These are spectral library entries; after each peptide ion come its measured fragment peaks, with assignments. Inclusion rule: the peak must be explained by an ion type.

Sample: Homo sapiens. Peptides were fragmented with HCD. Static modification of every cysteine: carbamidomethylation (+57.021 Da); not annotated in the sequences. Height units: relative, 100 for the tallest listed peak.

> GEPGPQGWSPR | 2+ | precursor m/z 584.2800
<pre>
101.07 | 6 "Q immonium"
102.06 | 3 "E immonium"
127.09 | 9 "int(PG-CO)"
155.08 | 17 "int(PG)"
159.08 | 11 "a2"
159.09 | 2 "W immonium"
175.12 | 6 "y1"
187.07 | 7 "b2"
198.12 | 2 "int(PQ-CO)"
226.12 | 10 "int(PQ)"
255.15 | 3 "y2-NH3"
272.17 | 6 "y2"
283.14 | 3 "int(GPQ)"
323.13 | 2 "b4-H2O"
341.15 | 2 "b4"
342.18 | 2 "y3-NH3"
359.20 | 12 "y3"
380.19 | 6 "int(PGPQ)"
405.70 | 7 "y7-NH3(2+)"
414.21 | 47 "y7(2+)"
420.19 | 2 "b5-H2O"
434.21 | 2 "y8-NH3(2+)"
437.21 | 1 "int(PGPQG)"
442.72 | 11 "y8(2+)"
482.24 | 2 "y9-H2O(2+)"
491.25 | 100 "y9(2+)"
545.28 | 9 "y4"
602.30 | 48 "y5"
623.29 | 2 "int(PGPQGW)"
713.34 | 6 "y6-NH3"
730.36 | 18 "y6"
827.42 | 25 "y7"
867.41 | 2 "y8-NH3"
884.44 | 44 "y8"
981.49 | 27 "y9"
</pre>
Confidence in the match: 99%

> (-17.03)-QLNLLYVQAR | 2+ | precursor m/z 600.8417
<pre>
84.04 | 13 "a1"
86.10 | 70 "L/I immonium"
87.06 | 15 "N immonium"
101.07 | 16 "Q immonium"
112.09 | 2 "R-NH3 immonium"
136.08 | 10 "Y immonium"
175.12 | 27 "y1"
197.13 | 23 "a2"
200.10 | 11 "int(QA)"
200.14 | 8 "int(LN-CO)"
225.12 | 19 "b2"
228.13 | 9 "int(LN)"
246.15 | 5 "y2"
277.16 | 3 "int(LY)"
311.17 | 4 "a3"
339.17 | 100 "b3"
357.18 | 4 "y3-NH3"
374.21 | 15 "y3"
391.20 | 3 "int(YVQ)"
452.25 | 20 "b4"
473.28 | 28 "y4"
619.31 | 2 "y5-NH3"
636.34 | 69 "y5"
749.43 | 39 "y6"
862.51 | 4 "y7"
</pre>
Confidence in the match: 99%